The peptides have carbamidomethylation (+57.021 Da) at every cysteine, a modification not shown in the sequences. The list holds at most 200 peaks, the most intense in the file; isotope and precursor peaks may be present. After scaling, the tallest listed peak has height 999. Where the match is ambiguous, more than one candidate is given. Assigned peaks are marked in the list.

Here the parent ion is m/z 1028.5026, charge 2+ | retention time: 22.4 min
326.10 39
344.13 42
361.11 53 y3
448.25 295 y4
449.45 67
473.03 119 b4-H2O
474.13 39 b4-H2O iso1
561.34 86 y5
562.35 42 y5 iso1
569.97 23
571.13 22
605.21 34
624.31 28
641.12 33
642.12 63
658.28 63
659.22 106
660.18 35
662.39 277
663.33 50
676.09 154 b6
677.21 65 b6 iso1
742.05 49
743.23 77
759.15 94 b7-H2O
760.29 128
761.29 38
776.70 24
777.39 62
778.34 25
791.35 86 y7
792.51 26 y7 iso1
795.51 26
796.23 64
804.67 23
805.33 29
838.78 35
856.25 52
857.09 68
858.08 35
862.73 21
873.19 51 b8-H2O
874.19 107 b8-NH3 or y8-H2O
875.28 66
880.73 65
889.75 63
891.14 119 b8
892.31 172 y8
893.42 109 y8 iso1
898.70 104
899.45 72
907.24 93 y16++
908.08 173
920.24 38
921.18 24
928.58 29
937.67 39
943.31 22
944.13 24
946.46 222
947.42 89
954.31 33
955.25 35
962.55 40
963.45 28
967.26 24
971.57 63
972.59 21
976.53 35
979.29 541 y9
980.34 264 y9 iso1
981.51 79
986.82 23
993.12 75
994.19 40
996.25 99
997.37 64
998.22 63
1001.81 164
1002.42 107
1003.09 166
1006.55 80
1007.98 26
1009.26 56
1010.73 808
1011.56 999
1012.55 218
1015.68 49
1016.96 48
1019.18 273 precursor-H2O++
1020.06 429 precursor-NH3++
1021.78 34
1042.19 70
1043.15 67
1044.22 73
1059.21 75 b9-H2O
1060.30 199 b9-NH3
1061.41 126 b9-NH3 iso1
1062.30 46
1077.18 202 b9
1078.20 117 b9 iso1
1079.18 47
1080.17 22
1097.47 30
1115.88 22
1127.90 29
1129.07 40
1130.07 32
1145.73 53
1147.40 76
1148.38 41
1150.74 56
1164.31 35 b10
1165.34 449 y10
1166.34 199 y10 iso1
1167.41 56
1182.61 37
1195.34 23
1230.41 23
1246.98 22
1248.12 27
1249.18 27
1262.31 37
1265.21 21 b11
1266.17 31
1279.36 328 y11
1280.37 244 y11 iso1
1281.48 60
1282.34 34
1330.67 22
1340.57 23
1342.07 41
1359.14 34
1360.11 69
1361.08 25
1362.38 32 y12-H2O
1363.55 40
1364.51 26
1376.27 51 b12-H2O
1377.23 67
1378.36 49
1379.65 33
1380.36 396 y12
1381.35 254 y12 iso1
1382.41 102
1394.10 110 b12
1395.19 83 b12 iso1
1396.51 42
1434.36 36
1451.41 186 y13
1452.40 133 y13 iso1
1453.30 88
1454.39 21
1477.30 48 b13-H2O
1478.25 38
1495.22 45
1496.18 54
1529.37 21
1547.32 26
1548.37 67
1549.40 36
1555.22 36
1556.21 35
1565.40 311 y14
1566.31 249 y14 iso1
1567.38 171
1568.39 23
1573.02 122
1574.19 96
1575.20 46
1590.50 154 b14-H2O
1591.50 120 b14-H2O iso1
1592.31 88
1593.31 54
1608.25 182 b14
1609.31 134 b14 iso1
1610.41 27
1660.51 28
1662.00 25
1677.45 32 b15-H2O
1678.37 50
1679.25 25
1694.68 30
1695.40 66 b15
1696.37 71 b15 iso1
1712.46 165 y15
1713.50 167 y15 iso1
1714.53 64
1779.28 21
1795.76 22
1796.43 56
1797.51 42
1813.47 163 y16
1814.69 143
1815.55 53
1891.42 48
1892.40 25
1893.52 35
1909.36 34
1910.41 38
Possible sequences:
* NQTFNATNWSTETLSTLK (0.99)
Elemental formula: C89H138N24O32
Precursor mass error: -0.1 ppm
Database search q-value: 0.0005
Observed mass: 2054.991 Da
Order not shown by the fragments: N1-Q2, T16-K18

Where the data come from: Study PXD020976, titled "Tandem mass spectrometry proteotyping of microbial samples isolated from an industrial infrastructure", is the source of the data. Enzyme used for proteolysis: trypsin. Which instrument? LTQ Orbitrap. Expect fragment mass errors of up to 0.5 m/z.